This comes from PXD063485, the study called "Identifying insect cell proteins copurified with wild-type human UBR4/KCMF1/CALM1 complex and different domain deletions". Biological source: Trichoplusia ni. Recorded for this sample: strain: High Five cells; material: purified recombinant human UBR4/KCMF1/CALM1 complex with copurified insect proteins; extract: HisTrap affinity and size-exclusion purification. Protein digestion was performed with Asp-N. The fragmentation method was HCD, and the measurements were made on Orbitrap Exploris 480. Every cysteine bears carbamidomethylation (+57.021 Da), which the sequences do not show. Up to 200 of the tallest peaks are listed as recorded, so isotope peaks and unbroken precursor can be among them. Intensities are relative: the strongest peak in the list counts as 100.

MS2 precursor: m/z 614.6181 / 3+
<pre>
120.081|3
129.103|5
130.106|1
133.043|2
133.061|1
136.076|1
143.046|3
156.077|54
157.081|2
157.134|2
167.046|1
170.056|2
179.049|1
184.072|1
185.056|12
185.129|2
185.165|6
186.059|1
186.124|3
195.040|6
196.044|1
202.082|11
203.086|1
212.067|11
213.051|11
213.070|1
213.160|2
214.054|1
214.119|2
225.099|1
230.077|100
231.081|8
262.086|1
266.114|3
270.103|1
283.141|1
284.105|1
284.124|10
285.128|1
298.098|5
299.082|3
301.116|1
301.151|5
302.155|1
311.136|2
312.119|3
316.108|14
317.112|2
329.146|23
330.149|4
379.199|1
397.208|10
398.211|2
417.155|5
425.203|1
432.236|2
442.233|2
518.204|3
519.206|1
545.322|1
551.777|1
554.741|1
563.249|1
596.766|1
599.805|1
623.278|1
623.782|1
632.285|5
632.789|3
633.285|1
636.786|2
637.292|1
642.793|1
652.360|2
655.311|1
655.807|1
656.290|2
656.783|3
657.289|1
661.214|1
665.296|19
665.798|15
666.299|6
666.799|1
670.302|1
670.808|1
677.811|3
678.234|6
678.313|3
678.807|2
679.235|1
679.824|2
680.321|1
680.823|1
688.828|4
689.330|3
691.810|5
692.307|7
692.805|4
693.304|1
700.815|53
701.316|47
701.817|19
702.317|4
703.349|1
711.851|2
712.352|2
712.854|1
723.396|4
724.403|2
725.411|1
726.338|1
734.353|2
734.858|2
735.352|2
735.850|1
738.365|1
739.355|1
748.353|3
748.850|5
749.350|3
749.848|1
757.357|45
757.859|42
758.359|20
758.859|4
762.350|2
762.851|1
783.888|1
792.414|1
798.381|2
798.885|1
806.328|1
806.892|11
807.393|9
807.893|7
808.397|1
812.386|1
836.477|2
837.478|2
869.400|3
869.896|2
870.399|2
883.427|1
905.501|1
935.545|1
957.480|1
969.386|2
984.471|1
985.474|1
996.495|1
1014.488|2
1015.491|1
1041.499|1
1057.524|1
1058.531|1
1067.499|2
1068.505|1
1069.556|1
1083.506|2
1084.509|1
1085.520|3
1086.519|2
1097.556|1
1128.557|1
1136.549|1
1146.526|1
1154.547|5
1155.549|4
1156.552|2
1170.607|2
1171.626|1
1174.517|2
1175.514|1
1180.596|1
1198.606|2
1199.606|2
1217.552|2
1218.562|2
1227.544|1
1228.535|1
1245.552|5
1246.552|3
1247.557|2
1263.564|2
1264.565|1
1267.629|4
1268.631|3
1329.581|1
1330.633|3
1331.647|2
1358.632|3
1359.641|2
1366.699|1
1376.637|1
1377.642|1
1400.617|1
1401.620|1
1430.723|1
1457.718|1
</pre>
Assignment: DNVIAGFRYKCTTCH, 99%
Modifications: only the fixed ones
Precursor mass error: -1.3 ppm
Explained intensity: 73%
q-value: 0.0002
From protein: Sequestosome-1-like isoform X1 (LOC113496361, A0A7E5VT66)
Location: 130-144
Taxon: Trichoplusia ni
Residues the ladder does not order: D1-N2
Assigned peaks: {"120.08": "Imm-F", "133.04": "Imm-C(cam)", "136.08": "Imm-Y", "156.08": "y1", "157.08": "y1 isotope", "157.13": "int IA-CO", "185.13": "int IA", "185.17": "int VI-CO", "186.12": "int NV-CO", "202.08": "a2", "203.09": "a2 isotope", "212.07": "b2-H2O", "213.05": "b2-NH3", "213.07": "b2-H2O isotope", "213.16": "int VI", "214.05": "b2-NH3 isotope", "214.12": "int NV", "230.08": "b2", "231.08": "b2 isotope", "262.09": "int CT", "298.10": "y2-H2O", "301.15": "a3", "302.16": "a3 isotope", "311.14": "b3-H2O", "312.12": "b3-NH3", "316.11": "y2", "317.11": "y2 isotope", "329.15": "b3", "330.15": "b3 isotope", "417.16": "y3", "425.20": "b4-NH3", "432.24": "int AGFR", "442.23": "b4", "518.20": "y4", "519.21": "y4 isotope", "554.74": "y8-NH3²⁺", "563.25": "y8²⁺", "636.79": "y9²⁺", "637.29": "y9²⁺ isotope", "656.29": "y10-H2O²⁺", "656.78": "y10-NH3²⁺", "657.29": "y10-NH3²⁺ isotope", "665.30": "y10²⁺", "665.80": "y10²⁺ isotope", "666.30": "y10²⁺ 2nd isotope", "666.80": "y10²⁺ 3rd isotope", "678.23": "y5", "679.24": "y5 isotope", "691.81": "y11-H2O²⁺", "692.31": "y11-NH3²⁺", "692.81": "y11-NH3²⁺ isotope", "693.30": "y11-NH3²⁺ 2nd isotope", "700.82": "y11²⁺", "701.32": "y11²⁺ isotope", "701.82": "y11²⁺ 2nd isotope", "702.32": "y11²⁺ 3rd isotope", "748.35": "y12-H2O²⁺", "748.85": "y12-NH3²⁺", "749.35": "y12-NH3²⁺ isotope", "749.85": "y12-NH3²⁺ 2nd isotope", "757.36": "y12²⁺", "757.86": "y12²⁺ isotope", "758.36": "y12²⁺ 2nd isotope", "758.86": "y12²⁺ 3rd isotope", "798.38": "y13-NH3²⁺", "798.89": "y13-NH3²⁺ isotope", "806.33": "y6", "806.89": "y13²⁺", "807.39": "y13²⁺ isotope", "807.89": "y13²⁺ 2nd isotope", "808.40": "y13²⁺ 3rd isotope", "969.39": "y7", "1329.58": "y10", "1400.62": "y11", "1401.62": "y11 isotope"}